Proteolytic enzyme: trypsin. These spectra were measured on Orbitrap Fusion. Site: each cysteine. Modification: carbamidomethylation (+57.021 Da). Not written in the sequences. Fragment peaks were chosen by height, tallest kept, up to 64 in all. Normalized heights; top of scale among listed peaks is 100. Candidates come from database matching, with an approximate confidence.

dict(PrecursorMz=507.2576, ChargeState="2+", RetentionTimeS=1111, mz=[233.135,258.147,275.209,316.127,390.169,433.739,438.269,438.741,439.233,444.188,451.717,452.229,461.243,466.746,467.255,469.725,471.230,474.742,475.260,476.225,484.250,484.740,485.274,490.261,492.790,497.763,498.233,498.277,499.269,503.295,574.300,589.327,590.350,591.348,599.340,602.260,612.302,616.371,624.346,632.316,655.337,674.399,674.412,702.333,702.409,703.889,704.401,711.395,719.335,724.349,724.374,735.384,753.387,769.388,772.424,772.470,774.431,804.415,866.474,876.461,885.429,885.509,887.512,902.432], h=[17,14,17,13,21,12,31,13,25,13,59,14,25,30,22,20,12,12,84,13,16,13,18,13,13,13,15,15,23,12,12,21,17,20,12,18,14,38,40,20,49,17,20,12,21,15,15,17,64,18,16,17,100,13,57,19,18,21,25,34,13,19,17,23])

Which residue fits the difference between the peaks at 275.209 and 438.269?
The separation is 163.060, consistent with tyrosine (Y) at residue mass 163.063.

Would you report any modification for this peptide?
Yes. Reportable: oxidation on M1.

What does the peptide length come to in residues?
Residue count: 7.

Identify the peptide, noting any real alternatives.
M(+15.99)IEWYKK
Probability correct: 0.99
Competing matches: none

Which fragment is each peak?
{"275.209": "y2", "438.269": "y3", "624.346": "y4", "753.387": "y5", "866.474": "y6", "433.739": "y6²⁺", "390.169": "b3", "735.384": "y5-H2O", "233.135": "a2", "475.260": "precursor-CH4SO²⁺"}

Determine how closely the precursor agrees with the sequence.
Theoretical m/z 507.2599; mass error -4.5 ppm.

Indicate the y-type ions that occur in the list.
y2, y3, y4, y5 and y6.